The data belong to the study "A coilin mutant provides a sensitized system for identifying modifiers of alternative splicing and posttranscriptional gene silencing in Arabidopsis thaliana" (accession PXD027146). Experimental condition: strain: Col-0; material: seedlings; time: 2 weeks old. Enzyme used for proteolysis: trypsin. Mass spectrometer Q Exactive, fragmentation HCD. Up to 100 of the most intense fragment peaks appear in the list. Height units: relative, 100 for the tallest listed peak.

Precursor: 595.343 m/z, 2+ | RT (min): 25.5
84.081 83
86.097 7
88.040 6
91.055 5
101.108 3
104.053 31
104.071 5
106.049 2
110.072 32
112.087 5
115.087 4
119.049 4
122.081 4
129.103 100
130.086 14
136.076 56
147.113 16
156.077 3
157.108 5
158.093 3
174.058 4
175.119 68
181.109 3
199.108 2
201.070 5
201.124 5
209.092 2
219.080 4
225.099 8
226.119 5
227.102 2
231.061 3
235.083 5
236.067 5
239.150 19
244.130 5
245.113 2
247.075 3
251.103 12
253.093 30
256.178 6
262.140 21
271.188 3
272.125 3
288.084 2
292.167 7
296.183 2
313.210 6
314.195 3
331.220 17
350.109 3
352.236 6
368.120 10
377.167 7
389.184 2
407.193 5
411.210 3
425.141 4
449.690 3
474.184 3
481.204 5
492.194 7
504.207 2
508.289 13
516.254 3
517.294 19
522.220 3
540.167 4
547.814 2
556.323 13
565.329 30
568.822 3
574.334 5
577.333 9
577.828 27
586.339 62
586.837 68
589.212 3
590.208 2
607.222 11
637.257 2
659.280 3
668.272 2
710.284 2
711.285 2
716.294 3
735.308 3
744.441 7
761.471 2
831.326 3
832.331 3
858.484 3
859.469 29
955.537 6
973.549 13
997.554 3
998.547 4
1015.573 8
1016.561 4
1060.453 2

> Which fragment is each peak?
175.12: y(1)
331.22: y(2)
256.18: b(2)
744.44: b(6)
859.47: b(7)
1015.57: b(8)
508.29: b(8)(2+)
157.11: y(1)-H2O
158.09: y(1)-NH3
313.21: y(2)-H2O
314.20: y(2)-NH3
239.15: b(2)-NH3
352.24: b(3)-NH3
997.55: b(8)-H2O
998.55: b(8)-NH3
586.34: prec-H2O(2+)
586.84: prec-NH3(2+)
86.10: L/I immonium
88.04: D immonium
112.09: R-NH3 immonium

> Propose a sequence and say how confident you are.
VRLVFEDRR (probable, 95%)

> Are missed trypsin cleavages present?
2, on the C-terminal side of R2 and R8.

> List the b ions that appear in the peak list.
b2, b6, b7 and b8.

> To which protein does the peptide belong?
Coilin (COIL, Q8RWK8), residues 8 to 16.